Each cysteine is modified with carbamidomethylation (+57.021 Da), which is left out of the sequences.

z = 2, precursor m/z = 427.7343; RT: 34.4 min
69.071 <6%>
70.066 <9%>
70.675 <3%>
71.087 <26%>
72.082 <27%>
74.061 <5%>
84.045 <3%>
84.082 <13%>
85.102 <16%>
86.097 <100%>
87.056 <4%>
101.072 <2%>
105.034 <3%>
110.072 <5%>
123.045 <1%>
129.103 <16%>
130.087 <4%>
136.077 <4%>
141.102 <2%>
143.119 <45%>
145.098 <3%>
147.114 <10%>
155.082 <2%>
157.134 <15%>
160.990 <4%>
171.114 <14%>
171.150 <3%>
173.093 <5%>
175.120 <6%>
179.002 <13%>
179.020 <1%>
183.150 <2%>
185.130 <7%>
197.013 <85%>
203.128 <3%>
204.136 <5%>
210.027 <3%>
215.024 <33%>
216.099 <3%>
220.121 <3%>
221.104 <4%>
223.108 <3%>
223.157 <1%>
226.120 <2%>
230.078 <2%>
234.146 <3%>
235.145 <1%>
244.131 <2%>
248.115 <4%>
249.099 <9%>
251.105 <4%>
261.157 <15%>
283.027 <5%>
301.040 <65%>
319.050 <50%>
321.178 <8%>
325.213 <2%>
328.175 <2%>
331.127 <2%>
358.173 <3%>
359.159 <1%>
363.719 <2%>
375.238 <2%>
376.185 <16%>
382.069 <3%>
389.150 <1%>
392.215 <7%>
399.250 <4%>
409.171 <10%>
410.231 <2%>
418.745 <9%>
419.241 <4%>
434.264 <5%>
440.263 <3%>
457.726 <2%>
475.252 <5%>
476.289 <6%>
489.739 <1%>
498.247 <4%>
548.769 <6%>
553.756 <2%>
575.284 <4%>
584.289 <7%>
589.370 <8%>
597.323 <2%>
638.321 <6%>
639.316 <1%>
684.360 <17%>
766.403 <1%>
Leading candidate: AVSYLSSK, high
Molecular formula: C38H63N9O13
Error: -0.6 ppm
Backbone bonds with an ion: 7 of 7
Precursor neutral mass: 853.454 Da
Assigned peaks: immonium V (72.082), immonium K-NH3 (84.082), immonium L/I (86.097), y1-H2O (129.103), y1-NH3 (130.087), immonium Y (136.077), a2 (143.119), y1 (147.114), b2 (171.114), y2 (234.146), y3 (321.178), y7 2+ (392.215), y4 (434.264), y5 (597.323), y6 (684.360), y7-NH3 (766.403)
Probable co-eluting peptide: IATNDKYVDGGK (3+, m/z 427.55): b2 (185.130), y2 (204.136), y3 (261.157), y4 (376.185), y5 (475.252), y6 (638.321)

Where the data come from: Peptides were produced with trypsin as the protease. The peptides were measured on Q Exactive.